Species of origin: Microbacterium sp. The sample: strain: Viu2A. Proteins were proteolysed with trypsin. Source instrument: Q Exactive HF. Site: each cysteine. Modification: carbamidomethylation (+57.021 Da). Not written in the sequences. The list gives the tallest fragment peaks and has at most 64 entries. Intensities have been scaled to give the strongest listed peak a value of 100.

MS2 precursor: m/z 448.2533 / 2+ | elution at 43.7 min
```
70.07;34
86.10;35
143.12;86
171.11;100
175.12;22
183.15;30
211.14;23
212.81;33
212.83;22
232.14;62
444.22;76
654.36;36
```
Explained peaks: {"b2": 171.11, "a2": 143.12, "y4": 444.22, "y2": 232.14, "y6": 654.36, "immonium L/I": 86.10, "immonium P": 70.07, "int PL-28": 183.15, "int PL": 211.14, "y1": 175.12}
Top candidate: GIAPLPDGR (99%)
Formula: C39H66N12O12; Error: -0.3 ppm